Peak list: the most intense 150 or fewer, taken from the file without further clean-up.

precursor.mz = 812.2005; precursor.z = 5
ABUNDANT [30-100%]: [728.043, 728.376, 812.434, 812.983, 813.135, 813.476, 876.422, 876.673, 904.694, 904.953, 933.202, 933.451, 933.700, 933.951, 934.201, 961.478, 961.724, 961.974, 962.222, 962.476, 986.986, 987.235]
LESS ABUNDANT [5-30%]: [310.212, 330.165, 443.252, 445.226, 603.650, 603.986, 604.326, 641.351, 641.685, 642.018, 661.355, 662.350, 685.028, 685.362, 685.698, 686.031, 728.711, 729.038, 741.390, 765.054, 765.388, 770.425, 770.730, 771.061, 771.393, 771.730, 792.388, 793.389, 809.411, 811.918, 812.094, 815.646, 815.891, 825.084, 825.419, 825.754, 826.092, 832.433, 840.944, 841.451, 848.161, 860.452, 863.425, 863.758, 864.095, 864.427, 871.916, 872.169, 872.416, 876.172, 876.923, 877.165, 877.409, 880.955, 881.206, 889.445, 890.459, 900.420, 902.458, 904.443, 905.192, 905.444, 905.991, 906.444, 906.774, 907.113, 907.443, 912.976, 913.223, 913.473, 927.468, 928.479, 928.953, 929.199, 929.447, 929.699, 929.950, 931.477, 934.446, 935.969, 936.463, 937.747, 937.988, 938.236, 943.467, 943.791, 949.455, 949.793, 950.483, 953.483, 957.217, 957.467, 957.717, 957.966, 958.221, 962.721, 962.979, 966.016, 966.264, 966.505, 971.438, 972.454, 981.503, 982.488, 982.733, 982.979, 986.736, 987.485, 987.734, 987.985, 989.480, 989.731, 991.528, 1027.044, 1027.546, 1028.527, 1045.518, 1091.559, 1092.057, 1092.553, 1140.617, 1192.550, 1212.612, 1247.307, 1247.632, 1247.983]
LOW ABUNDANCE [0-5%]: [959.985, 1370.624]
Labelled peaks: 310.212 -> b3-H2O, 443.252 -> b4, 603.650 -> y16³⁺, 603.986 -> y16³⁺ isotope, 641.351 -> y11²⁺, 685.028 -> y18³⁺, 685.362 -> y18³⁺ isotope, 685.698 -> y18³⁺ 2nd isotope, 686.031 -> y18³⁺ 3rd isotope, 728.043 -> y19³⁺, 728.376 -> y19³⁺ isotope, 728.711 -> y19³⁺ 2nd isotope, 770.730 -> y20³⁺, 771.061 -> y20³⁺ isotope, 771.393 -> y20³⁺ 2nd isotope, 771.730 -> y20³⁺ 3rd isotope, 825.084 -> y21³⁺, 825.419 -> y21³⁺ isotope, 825.754 -> y21³⁺ 2nd isotope, 826.092 -> y21³⁺ 3rd isotope, 832.433 -> y15-NH3²⁺, 840.944 -> y15²⁺, 841.451 -> y15²⁺ isotope, 863.425 -> y22³⁺, 863.758 -> y22³⁺ isotope, 864.095 -> y22³⁺ 2nd isotope, 864.427 -> y22³⁺ 3rd isotope, 929.447 -> b15-H2O²⁺, 929.950 -> b15-H2O²⁺ isotope, 957.467 -> y8, 1027.044 -> y18²⁺, 1027.546 -> y18²⁺ isotope, 1028.527 -> y9, 1091.559 -> y19²⁺, 1092.057 -> y19²⁺ isotope, 1092.553 -> y19²⁺ 2nd isotope, 1212.612 -> b10
Sequence: LTLDINERQEQEDYQEMLQSLAQRPAPANTNRER - fairly confident
Formula: C168H274N54O61S | Cleavages seen: 12 of 33 | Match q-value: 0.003 | Order not fixed by the main ion series: L1-D4, I5-E10, Q11-E12, M17-L18, S20-Q23, R24-P25, P27-R34

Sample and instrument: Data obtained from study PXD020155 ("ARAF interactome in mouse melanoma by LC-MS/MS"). The sample material stems from Mus musculus. Recorded for this sample: strain: NRAS-mutated mouse melanoma cells; material: cultured melanoma cells; medium: HAM F-12 with 10% fetal bovine serum; extract: anti-ARAF immunoprecipitation, on-bead tryptic digest. The protease here was trypsin. Fragmentation by HCD; spectra measured on Q Exactive HF-X.